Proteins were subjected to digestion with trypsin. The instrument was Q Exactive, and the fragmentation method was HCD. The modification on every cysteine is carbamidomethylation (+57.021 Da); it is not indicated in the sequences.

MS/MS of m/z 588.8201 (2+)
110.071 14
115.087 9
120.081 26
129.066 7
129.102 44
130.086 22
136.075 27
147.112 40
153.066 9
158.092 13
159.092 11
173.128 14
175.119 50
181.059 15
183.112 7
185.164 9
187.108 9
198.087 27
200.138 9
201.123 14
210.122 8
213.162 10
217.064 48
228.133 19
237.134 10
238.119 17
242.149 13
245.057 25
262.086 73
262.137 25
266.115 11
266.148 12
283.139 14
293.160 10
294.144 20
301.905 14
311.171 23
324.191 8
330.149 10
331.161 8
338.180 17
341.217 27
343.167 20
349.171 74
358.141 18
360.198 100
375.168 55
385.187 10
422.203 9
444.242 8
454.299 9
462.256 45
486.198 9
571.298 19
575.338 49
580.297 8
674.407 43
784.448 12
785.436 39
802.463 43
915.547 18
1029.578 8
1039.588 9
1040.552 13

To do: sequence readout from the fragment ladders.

The precursor m/z of 588.8201 at charge 2+ translates to a neutral mass of 1175.626 Da.

y-ion series, C-terminus onward, starting at 19.018 (water plus a proton):
y1 147.112: +128.094 = K
y2 262.137: +115.025 = D
y3 349.171: +87.034 = S
y4 462.256: +113.085 = L/I
y5 575.338: +113.082 = L/I
y6 674.407: +99.069 = V
y7 802.463: +128.056 = Q
y8 915.547: +113.084 = L/I
Taking the last y ion from MH+ leaves 261.09 = a gap consistent with C(+57.02) + T, or M(+15.99) + N

The b ions, taken from the N-terminus, build up from a proton (1.007):
b2 262.086: +261.079 = a gap consistent with C(+57.02) + T, or M(+15.99) + N
b3 375.168: +113.082 = L/I

Together the steps give [gap 261.079]LQVLLSDK, with each open stretch written as its mass. Mass does not tell L from I, so L stands for either.

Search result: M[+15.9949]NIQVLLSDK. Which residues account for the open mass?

M[+15.9949]N weighs 261.078, for the gap of 261.079.
The peptide's calculated mass is 1175.622 Da.

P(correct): 99%
Fragment matches:
147.11  y_1 +K
262.14  y_2 +D
349.17  y_3 +S
462.26  y_4 +L
575.34  y_5 +L
674.41  y_6 +V
802.46  y_7 +Q
915.55  y_8 +I
262.09  b_2 +M[+15.9949]N
375.17  b_3 +I
129.10  y_1-H2O
130.09  y_1-NH3
331.16  y_3-H2O
444.24  y_4-H2O
784.45  y_7-H2O
785.44  y_7-NH3
198.09  b_2-CH4SO
245.06  b_2-NH3
311.17  b_3-CH4SO
358.14  b_3-NH3
486.20  b_4-NH3
580.30  precursor-NH3++
173.13  internal-LS-CO
183.11  internal-LS-H2O
200.14  internal-NI-CO
201.12  internal-LS
228.13  internal-NI
242.15  internal-IQ
341.22  internal-IQV
454.30  internal-IQVL